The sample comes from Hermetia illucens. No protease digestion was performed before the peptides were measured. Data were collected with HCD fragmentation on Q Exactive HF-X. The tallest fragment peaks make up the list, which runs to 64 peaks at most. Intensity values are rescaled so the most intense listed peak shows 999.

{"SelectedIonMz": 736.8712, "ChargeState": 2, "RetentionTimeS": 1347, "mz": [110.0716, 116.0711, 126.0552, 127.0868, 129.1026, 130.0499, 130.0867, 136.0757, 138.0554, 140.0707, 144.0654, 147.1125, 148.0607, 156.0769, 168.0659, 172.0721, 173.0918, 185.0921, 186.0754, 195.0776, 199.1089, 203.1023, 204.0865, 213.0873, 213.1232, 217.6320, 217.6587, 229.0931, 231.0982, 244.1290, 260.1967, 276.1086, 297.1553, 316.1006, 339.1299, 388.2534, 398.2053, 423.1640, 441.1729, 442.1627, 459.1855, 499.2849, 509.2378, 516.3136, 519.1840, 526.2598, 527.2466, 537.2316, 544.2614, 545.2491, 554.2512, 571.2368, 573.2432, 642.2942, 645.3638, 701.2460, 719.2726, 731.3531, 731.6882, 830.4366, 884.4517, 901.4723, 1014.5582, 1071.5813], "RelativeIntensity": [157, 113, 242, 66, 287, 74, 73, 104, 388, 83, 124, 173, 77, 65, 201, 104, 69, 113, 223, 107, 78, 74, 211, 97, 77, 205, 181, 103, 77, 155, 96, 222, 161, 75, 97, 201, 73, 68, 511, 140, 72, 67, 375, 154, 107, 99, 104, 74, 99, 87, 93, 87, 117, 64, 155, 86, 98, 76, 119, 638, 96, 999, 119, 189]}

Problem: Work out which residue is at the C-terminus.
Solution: Lysine, symbol K.

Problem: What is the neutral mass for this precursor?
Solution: 1471.728 Da, calculated as (m/z − 1.00728) × 2.

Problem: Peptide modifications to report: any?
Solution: Nope.

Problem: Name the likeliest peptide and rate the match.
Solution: ETGNGIAGQEQGALK, probability 99%

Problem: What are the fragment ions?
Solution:
147.11: y1 +K
260.20: y2 +L
388.25: y4 +GA
516.31: y5 +Q
645.36: y6 +E
830.44: y8 +GQ
901.47: y9 +A
1014.56: y10 +I
1071.58: y11 +G
231.10: b2 +ET
459.19: b5 +GNG
129.10: y1-H2O
130.09: y1-NH3
499.28: y5-NH3
884.45: y9-NH3
213.09: b2-H2O
441.17: b5-H2O
442.16: b5-NH3
554.25: b6-H2O
203.10: a2
172.07: internal GN
229.09: internal GNG

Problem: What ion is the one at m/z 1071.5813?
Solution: m/z 1071.5813 = y11; the last 11 residues (GIAGQEQGALK), charge 1+.